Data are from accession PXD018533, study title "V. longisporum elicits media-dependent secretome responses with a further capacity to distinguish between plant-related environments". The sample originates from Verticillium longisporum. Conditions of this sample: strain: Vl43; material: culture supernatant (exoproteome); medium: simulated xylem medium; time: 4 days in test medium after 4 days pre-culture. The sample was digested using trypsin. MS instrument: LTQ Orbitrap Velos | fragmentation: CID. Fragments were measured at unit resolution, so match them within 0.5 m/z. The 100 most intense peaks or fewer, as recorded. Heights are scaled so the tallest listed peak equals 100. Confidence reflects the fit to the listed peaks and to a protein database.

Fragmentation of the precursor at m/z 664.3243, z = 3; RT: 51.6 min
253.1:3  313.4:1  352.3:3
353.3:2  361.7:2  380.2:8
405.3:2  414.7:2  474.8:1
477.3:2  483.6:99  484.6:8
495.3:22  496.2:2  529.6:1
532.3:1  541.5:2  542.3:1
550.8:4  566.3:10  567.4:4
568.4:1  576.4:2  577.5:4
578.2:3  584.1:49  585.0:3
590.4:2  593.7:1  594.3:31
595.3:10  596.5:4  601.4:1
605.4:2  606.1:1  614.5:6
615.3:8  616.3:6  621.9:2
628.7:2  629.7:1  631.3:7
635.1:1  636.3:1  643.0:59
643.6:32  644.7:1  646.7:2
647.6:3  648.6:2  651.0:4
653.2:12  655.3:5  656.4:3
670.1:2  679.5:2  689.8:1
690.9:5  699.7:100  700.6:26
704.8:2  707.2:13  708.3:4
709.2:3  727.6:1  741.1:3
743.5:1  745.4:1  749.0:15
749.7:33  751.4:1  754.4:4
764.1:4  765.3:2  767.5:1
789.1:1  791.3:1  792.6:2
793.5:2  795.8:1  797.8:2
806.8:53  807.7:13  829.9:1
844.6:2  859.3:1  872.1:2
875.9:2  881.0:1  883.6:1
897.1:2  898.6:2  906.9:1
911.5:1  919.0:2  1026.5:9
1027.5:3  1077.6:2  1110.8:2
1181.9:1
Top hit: [Gln->pyro-Glu]-QMHDVLGFDGVRPAYFR
Match probability: 0.99
Theoretical neutral mass: 1989.9520 Da; Precursor mass error: -0.4 ppm; Share of listed intensity explained: 64%; Backbone bonds with an ion: 8 of 16; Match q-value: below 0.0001; Observed mass: 1989.951 Da
Assigned peaks: y12++ = 699.7, y8++ = 483.6, y11++ = 643.0, y14++ = 806.8, y15+++ = 584.1, b5 = 594.3, b4 = 495.3, y13++ = 749.0, b6 = 707.2, y5 = 653.2, a5 = 566.3, b5 isotope = 595.3, b9 = 1026.5, b3 = 380.2, y10++ = 614.5, b6 isotope = 708.3, b9 isotope = 1027.5, b4 isotope = 496.2, b12++ = 670.1, b4-H2O = 477.3